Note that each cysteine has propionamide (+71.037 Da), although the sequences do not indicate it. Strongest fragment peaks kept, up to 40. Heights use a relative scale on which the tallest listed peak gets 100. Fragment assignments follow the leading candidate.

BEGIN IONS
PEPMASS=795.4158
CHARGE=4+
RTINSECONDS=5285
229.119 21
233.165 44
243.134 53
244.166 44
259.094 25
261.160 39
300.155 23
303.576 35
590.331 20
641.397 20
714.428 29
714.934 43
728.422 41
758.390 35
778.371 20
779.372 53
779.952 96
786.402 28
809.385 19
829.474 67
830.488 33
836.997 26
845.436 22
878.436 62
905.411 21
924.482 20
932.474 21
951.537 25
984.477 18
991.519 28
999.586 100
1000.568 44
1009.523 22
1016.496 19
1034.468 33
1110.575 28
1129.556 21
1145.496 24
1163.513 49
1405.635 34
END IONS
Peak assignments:
243.134,b2
244.166,y2
300.155,b3
641.397,y6
728.422,y7
829.474,y8
905.411,b8
999.586,y10
1034.468,b9
1145.496,b10-H2O
1163.513,b10
1405.635,b12
Candidates:
  IEGLTDEFEELEFLSTINVGLTSVANLPK [very likely, 90%]
Modifications: none
Share of listed intensity explained: 36%
Bonds covered: 11 of 28
Protein: Acidic leucine-rich nuclear phosphoprotein 32 family member A (ANP32A, P51122)
Neutral mass: 3177.634 Da
Residues the ladder does not order: I1-E2, L4-F8, L11-E12, F13-V19, G20-L21, V24-L27, P28-K29

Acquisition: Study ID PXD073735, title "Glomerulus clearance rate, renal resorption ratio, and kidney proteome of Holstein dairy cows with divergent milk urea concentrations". organism=Bos taurus. Experimental condition: strain: German Holstein; material: kidney cortex and medulla; medium: total mixed ration, 15% crude protein. Proteolysis was carried out with trypsin. Mass spectrometer: Q Exactive HF.